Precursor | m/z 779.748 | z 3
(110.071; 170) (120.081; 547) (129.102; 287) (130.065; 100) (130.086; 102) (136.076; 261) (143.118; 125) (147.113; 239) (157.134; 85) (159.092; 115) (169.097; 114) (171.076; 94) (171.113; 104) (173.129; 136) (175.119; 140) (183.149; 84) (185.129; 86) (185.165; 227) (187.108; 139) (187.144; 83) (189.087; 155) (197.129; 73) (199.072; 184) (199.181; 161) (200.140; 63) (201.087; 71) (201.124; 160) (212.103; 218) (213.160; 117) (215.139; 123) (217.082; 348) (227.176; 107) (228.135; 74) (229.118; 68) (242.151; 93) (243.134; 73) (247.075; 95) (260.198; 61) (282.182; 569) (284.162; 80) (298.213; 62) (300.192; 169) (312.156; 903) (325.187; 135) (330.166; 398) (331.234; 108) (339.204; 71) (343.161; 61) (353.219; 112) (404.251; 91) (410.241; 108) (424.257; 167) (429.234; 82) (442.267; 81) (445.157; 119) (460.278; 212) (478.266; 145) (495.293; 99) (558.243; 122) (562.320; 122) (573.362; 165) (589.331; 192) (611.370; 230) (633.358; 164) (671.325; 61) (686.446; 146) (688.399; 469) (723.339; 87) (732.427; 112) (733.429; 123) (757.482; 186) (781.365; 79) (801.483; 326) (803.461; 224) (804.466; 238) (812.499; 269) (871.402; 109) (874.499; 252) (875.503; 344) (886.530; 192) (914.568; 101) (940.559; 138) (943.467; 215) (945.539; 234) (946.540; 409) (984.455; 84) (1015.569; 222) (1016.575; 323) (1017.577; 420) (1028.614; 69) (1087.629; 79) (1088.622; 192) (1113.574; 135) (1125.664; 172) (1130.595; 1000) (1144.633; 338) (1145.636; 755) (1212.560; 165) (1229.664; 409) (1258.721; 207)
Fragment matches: 175.119 = y1 +R, 589.331 = y5, 688.399 = y6 +V, 801.483 = y7 +I, 914.568 = y8 +L, 1028.614 = y9 +N, 1125.664 = y10 +P, 723.339 = b7, 984.455 = b10 +FGG, 1212.560 = b12 +LD, 110.071 = Imm-H, 120.081 = Imm-F
Sequence: ETHVGQAFGGLDPNLIVAEITR (high, 90%)
Explained intensity: 13%
Backbone bonds with an ion: 9 of 21
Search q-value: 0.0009
Residues the ladder does not order: E1-A7, F8-G10, L11-D12, A18-T21
Looks chimeric with: DTLVDEEALIEALK, charge 2, m/z 779.91; its peaks: 147.113 = y1, 217.082 = b2, 260.198 = y2, 330.166 = b3, 331.234 = y3, 429.234 = b4, 460.278 = y4, 573.362 = y5, 686.446 = y6, 757.482 = y7, 886.530 = y8, 1015.569 = y9, 1130.595 = y10, 1229.664 = y11

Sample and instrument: Digestion enzyme: trypsin. Fragmentation: HCD; instrument: Orbitrap Exploris 480.